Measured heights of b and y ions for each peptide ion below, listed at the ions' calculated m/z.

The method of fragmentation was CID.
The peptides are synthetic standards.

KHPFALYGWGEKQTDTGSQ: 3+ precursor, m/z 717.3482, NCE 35
234.108, Intensität 3 y2
266.161, Intensität 2 b2
291.130, Intensität 2 y3
291.163, Intensität 2 b5(2+)
363.214, Intensität 2 b3
392.178, Intensität 4 y4
429.237, Intensität 2 b7(2+)
497.228, Intensität 2 y9(2+)
507.205, Intensität 4 y5
510.282, Intensität 2 b4
550.787, Intensität 4 b9(2+)
579.298, Intensität 4 b10(2+)
581.319, Intensität 5 b5
608.252, Intensität 4 y6
618.778, Intensität 5 y11(2+)
643.819, Intensität 8 b11(2+)
647.289, Intensität 4 y12(2+)
694.404, Intensität 10 b6
707.867, Intensität 5 b12(2+)
736.311, Intensität 2 y7
771.896, Intensität 6 b13(2+)
785.363, Intensität 4 y14(2+)
822.420, Intensität 13 b14(2+)
857.467, Intensität 4 b7
864.406, Intensität 6 y8
879.934, Intensität 25 b15(2+)
894.415, Intensität 3 y16(2+)
914.488, Intensität 4 b8
930.457, Intensität 19 b16(2+)
942.942, Intensität 9 y17(2+)
958.968, Intensität 21 b17(2+)
993.448, Intensität 19 y9
1002.484, Intensität 100 b18(2+)
1011.471, Intensität 13 y18(2+)
1050.470, Intensität 4 y10
1100.568, Intensität 2 b9
1157.589, Intensität 1 b10
1236.549, Intensität 1 y11
1286.632, Intensität 2 b11
1293.571, Intensität 1 y12
1569.718, Intensität 1 y14
1787.823, Intensität 1 y16

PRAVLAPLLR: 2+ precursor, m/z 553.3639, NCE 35
175.119, Intensität 35 y1
254.161, Intensität 37 b2
269.179, Intensität 1 b5(2+)
285.192, Intensität 2 y5(2+)
288.203, Intensität 11 y2
304.698, Intensität 2 b6(2+)
325.198, Intensität 7 b3
353.224, Intensität 24 b7(2+)
391.268, Intensität 2 y7(2+)
401.287, Intensität 3 y3
409.766, Intensität 8 b8(2+)
424.267, Intensität 6 b4
466.308, Intensität 7 b9(2+)
498.340, Intensität 30 y4
504.837, Intensität 15 y9(2+)
537.351, Intensität 14 b5
569.377, Intensität 30 y5
608.388, Intensität 43 b6
682.461, Intensität 44 y6
705.441, Intensität 5 b7
781.529, Intensität 30 y7
818.525, Intensität 50 b8
852.567, Intensität 100 y8
931.609, Intensität 64 b9
1008.668, Intensität 1 y9

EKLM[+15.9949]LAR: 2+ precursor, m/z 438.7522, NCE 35
175.119, Intensität 21 y1
246.156, Intensität 23 y2
258.145, Intensität 11 b2
310.183, Intensität 6 y5(2+)
351.696, Intensität 1 b6(2+)
359.240, Intensität 37 y3
371.229, Intensität 14 b3
374.231, Intensität 41 y6(2+)
506.276, Intensität 43 y4
518.264, Intensität 3 b4
619.360, Intensität 100 y5
631.348, Intensität 4 b5
702.385, Intensität 7 b6
747.455, Intensität 3 y6

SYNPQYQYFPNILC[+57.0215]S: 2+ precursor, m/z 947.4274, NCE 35
266.081, Intensität 1 y2
365.146, Intensität 3 b3
379.165, Intensität 3 y3
462.198, Intensität 1 b4
492.249, Intensität 2 y4
590.257, Intensität 6 b5
606.292, Intensität 2 y5
703.344, Intensität 100 y6
753.320, Intensität 60 b6
850.413, Intensität 94 y7
881.379, Intensität 29 b7
1013.476, Intensität 35 y8
1044.442, Intensität 76 b8
1141.535, Intensität 86 y9
1191.510, Intensität 98 b9
1288.563, Intensität 3 b10
1304.598, Intensität 19 y10
1402.606, Intensität 4 b11
1432.657, Intensität 1 y11
1515.690, Intensität 16 b12
1529.709, Intensität 29 y12
1628.774, Intensität 15 b13

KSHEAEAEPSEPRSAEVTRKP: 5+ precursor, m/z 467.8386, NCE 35
134.094, Intensität 1 y3(3+)
161.417, Intensität 1 b4(3+)
177.100, Intensität 1 b3(2+)
185.096, Intensität 2 b5(3+)
216.134, Intensität 1 b2
228.110, Intensität 1 b6(3+)
241.622, Intensität 2 b4(2+)
244.166, Intensität 1 y2
251.161, Intensität 1 y4(2+)
267.492, Intensität 1 y7(3+)
277.140, Intensität 4 b5(2+)
294.803, Intensität 1 b8(3+)
296.503, Intensität 4 y8(3+)
300.695, Intensität 44 y5(2+)
341.661, Intensität 7 b6(2+)
348.537, Intensität 3 y9(3+)
353.193, Intensität 4 b3
356.165, Intensität 2 b10(3+)
365.216, Intensität 2 y6(2+)
377.180, Intensität 9 b7(2+)
380.888, Intensität 100 y10(3+)
400.267, Intensität 4 y3
400.735, Intensität 4 y7(2+)
423.902, Intensität 9 y11(3+)
441.701, Intensität 32 b8(2+)
444.251, Intensität 7 y8(2+)
482.236, Intensität 3 b4
483.564, Intensität 2 b13(3+)
485.263, Intensität 3 y13(3+)
490.228, Intensität 5 b9(2+)
501.314, Intensität 8 y4
522.301, Intensität 29 y9(2+)
528.278, Intensität 4 y14(3+)
533.744, Intensität 7 b10(2+)
536.253, Intensität 5 b15(3+)
551.957, Intensität 15 y15(3+)
553.273, Intensität 8 b5
570.828, Intensität 27 y10(2+)
579.268, Intensität 15 b16(3+)
594.971, Intensität 8 y16(3+)
598.265, Intensität 21 b11(2+)
600.383, Intensität 6 y5
612.290, Intensität 3 b17(3+)
618.650, Intensität 7 y17(3+)
635.349, Intensität 48 y11(2+)
645.973, Intensität 6 b18(3+)
661.664, Intensität 2 y18(3+)
678.865, Intensität 10 y12(2+)
682.315, Intensität 2 b6
698.007, Intensität 1 b19(3+)
707.350, Intensität 1 y19(3+)
727.392, Intensität 32 y13(2+)
729.425, Intensität 2 y6
736.361, Intensität 5 y20(3+)
740.705, Intensität 1 b20(3+)
753.353, Intensität 2 b7
768.358, Intensität 1 b14(2+)
791.913, Intensität 2 y14(2+)
800.462, Intensität 1 y7
827.431, Intensität 1 y15(2+)
868.398, Intensität 1 b16(2+)
882.395, Intensität 5 b8
887.495, Intensität 1 y8
927.471, Intensität 1 y17(2+)
968.456, Intensität 1 b18(2+)
979.448, Intensität 1 b9
1043.596, Intensität 1 y9
1046.506, Intensität 1 b19(2+)
1060.522, Intensität 1 y19(2+)
1066.480, Intensität 1 b10
1110.554, Intensität 1 b20(2+)
1140.648, Intensität 1 y10
1195.523, Intensität 1 b11

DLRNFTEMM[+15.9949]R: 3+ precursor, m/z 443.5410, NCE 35
175.119, Intensität 5 y1
193.113, Intensität 1 b3(2+)
227.101, Intensität 6 y3(2+)
229.118, Intensität 7 b2
291.622, Intensität 10 y4(2+)
322.154, Intensität 12 y2
323.669, Intensität 21 b5(2+)
342.146, Intensität 19 y5(2+)
374.193, Intensität 100 b6(2+)
385.219, Intensität 4 b3
415.680, Intensität 18 y6(2+)
438.714, Intensität 9 b7(2+)
453.195, Intensität 52 y3
472.702, Intensität 1 y7(2+)
499.262, Intensität 4 b4
504.234, Intensität 8 b8(2+)
550.752, Intensität 32 y8(2+)
577.752, Intensität 4 b9(2+)
582.237, Intensität 95 y4
646.331, Intensität 11 b5
683.285, Intensität 17 y5
747.378, Intensität 9 b6
830.354, Intensität 1 y6
876.421, Intensität 4 b7

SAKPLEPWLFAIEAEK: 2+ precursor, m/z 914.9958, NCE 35
276.155, Intensität 1 y2
287.171, Intensität 2 b3
347.193, Intensität 3 y3
384.224, Intensität 1 b4
455.245, Intensität 1 b8(2+)
476.235, Intensität 5 y4
497.308, Intensität 3 b5
553.798, Intensität 1 y9(2+)
585.321, Intensität 1 b10(2+)
589.319, Intensität 3 y5
602.324, Intensität 1 y10(2+)
620.840, Intensität 1 b11(2+)
626.351, Intensität 30 b6
660.356, Intensität 6 y6
666.845, Intensität 1 y11(2+)
677.382, Intensität 1 b12(2+)
723.387, Intensität 1 y12(2+)
723.404, Intensität 1 b7
741.903, Intensität 1 b13(2+)
777.422, Intensität 1 b14(2+)
807.425, Intensität 9 y7
841.943, Intensität 1 b15(2+)
871.480, Intensität 3 y15(2+)
909.483, Intensität 1 b8
920.509, Intensität 2 y8
1022.567, Intensität 4 b9
1106.588, Intensität 3 y9
1169.635, Intensität 3 b10
1203.641, Intensität 100 y10
1240.672, Intensität 3 b11
1332.683, Intensität 13 y11
1353.757, Intensität 4 b12
1445.767, Intensität 5 y12
1482.799, Intensität 3 b13
1542.820, Intensität 88 y13
1553.836, Intensität 2 b14
1670.915, Intensität 1 y14
1682.879, Intensität 3 b15

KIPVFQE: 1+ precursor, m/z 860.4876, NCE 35
242.186, Intensität 1 b2
276.119, Intensität 6 y2
339.239, Intensität 1 b3
423.187, Intensität 9 y3
438.307, Intensität 3 b4
522.256, Intensität 1 y4
585.376, Intensität 7 b5
619.309, Intensität 100 y5
713.434, Intensität 16 b6
732.393, Intensität 13 y6

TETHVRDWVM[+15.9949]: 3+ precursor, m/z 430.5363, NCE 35
166.053, Intensität 20 y1
231.098, Intensität 3 b2
235.106, Intensität 1 b4(2+)
265.122, Intensität 2 y2
332.145, Intensität 1 b3
362.690, Intensität 1 b6(2+)
411.202, Intensität 1 y6(2+)
420.204, Intensität 2 b7(2+)
451.201, Intensität 1 y3
469.204, Intensität 1 b4
513.244, Intensität 17 b8(2+)
530.256, Intensität 17 y8(2+)
562.778, Intensität 100 b9(2+)
566.228, Intensität 1 y4
568.273, Intensität 1 b5
594.777, Intensität 2 y9(2+)
722.329, Intensität 2 y5
724.374, Intensität 1 b6
821.397, Intensität 1 y6
839.401, Intensität 1 b7
1025.480, Intensität 1 b8

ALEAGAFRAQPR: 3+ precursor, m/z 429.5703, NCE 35
175.119, Intensität 1 y1
185.128, Intensität 83 b2
236.137, Intensität 1 y4(2+)
272.172, Intensität 3 y2
314.171, Intensität 24 b3
314.188, Intensität 24 y5(2+)
385.208, Intensität 20 b4
387.722, Intensität 17 y6(2+)
400.230, Intensität 1 y3
423.241, Intensität 22 y7(2+)
442.230, Intensität 2 b5
451.751, Intensität 94 y8(2+)
471.267, Intensität 3 y4
487.270, Intensität 100 y9(2+)
513.267, Intensität 3 b6
608.333, Intensität 10 y11(2+)
660.335, Intensität 1 b7
816.436, Intensität 1 b8